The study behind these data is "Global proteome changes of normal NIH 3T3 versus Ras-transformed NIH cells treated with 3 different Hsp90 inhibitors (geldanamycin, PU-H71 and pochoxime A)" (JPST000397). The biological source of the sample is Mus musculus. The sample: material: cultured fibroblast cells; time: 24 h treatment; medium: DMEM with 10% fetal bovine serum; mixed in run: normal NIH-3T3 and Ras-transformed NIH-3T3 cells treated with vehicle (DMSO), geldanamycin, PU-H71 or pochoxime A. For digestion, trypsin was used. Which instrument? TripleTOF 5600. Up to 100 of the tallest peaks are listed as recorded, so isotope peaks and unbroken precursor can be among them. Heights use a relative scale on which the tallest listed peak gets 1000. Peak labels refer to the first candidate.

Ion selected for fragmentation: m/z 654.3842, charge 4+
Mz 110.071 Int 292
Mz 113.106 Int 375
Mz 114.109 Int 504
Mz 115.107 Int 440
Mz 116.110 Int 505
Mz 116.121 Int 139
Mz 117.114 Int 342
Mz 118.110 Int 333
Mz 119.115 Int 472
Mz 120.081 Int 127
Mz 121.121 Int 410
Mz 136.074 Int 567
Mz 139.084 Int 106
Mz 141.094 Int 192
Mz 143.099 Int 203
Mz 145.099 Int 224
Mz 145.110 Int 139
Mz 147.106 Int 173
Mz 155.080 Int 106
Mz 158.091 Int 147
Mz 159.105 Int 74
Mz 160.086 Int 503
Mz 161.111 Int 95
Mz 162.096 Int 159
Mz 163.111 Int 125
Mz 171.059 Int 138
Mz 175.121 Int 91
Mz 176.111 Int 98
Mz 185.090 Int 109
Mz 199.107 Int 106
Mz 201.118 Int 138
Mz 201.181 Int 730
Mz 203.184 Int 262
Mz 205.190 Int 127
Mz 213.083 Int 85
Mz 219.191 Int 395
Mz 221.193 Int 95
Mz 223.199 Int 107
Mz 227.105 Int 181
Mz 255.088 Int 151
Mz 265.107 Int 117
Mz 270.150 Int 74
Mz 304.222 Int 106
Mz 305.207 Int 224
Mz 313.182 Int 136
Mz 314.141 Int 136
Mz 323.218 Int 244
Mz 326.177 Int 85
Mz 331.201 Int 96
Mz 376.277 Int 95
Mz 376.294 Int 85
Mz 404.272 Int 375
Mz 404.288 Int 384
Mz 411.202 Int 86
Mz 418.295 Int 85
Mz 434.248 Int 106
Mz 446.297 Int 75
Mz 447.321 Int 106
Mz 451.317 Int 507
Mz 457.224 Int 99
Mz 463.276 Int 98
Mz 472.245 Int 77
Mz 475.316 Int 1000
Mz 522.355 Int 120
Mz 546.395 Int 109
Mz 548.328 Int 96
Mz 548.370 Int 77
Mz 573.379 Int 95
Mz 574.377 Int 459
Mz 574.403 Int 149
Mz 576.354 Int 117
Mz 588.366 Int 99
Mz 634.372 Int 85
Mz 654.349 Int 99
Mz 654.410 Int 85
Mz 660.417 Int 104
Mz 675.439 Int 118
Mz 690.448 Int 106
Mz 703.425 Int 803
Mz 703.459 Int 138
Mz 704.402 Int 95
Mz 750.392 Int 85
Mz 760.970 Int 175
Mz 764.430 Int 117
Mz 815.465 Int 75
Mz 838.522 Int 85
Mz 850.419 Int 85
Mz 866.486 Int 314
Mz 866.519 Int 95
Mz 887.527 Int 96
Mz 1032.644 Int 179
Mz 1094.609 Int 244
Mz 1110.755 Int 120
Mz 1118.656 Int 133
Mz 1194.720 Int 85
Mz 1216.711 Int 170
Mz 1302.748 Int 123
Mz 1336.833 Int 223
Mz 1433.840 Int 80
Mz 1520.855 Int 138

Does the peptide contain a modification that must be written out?
Yes, it carries an iTRAQ 8-plex tag on the N-terminus, an iTRAQ 8-plex tag on K14 and an iTRAQ 8-plex tag on K15.

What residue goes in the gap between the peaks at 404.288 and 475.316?
The difference is 71.028, which corresponds to alanine (A), residue mass 71.037.

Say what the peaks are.
reporter = 113.106, reporter = 114.109, reporter = 115.107, reporter = 116.110, reporter = 116.121, reporter = 117.114, reporter = 118.110, reporter = 119.115, reporter = 121.121, immonium Y = 136.074, b1 = 404.288, a2 = 447.321, y1 = 451.317, b2 = 475.316, a3 = 546.395, b3 = 574.377, y6-NH3 2+ = 660.417, b4 = 703.425, y8 2+ = 760.970, b5 = 866.486, y10-NH3 2+ = 866.519, b7 = 1094.609, y4 = 1110.755, y6 = 1336.833

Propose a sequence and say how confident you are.
[+304.2054]-VAVEYLDPSPEVQK[+304.2054]K[+304.2054] (confidence 99%)